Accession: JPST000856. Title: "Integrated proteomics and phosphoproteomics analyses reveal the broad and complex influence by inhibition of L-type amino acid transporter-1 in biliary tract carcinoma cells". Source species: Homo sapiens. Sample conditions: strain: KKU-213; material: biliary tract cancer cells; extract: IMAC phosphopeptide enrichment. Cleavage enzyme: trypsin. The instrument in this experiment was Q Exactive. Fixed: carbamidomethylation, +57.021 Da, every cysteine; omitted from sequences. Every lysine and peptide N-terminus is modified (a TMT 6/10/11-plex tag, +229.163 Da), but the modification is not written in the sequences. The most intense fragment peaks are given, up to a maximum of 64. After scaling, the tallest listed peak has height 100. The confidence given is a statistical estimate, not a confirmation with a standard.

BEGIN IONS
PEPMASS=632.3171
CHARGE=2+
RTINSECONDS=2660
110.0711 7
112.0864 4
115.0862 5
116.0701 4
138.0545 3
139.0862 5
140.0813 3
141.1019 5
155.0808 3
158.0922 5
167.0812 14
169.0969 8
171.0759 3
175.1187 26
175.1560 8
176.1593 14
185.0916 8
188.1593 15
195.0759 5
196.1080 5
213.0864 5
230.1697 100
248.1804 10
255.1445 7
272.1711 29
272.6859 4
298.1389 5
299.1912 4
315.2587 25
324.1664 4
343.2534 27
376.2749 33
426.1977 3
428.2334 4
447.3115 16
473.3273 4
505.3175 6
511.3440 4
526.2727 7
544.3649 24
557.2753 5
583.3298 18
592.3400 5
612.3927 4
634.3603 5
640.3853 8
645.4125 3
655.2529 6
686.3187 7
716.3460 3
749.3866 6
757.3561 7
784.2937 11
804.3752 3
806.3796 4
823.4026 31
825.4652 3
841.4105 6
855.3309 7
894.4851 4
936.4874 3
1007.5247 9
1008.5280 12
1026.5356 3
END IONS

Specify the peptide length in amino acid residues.
9 residues.

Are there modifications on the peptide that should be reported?
Affirmative: phosphorylation on S7.

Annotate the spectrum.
[(230.1697, "tag ion"), (823.4026, "y8-H3PO4"), (272.1711, "y2"), (343.2534, "b1"), (175.1187, "y1"), (315.2587, "a1"), (583.3298, "p-H3PO4 2+"), (640.3853, "b4"), (526.2727, "y5-H3PO4"), (255.1445, "y2-NH3"), (158.0922, "y1-NH3"), (298.1389, "internal PAE"), (112.0864, "imm R-NH3"), (511.3440, "b3"), (894.4851, "b7-H3PO4"), (612.3927, "a4"), (426.1977, "internal PAEQ"), (825.4652, "b6")]

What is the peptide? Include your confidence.
1. LPAEQGS(+79.97)PR (0.99)

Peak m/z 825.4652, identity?
m/z 825.4652 corresponds to b6, i.e. the first 6 residues (LPAEQG), charge 1+.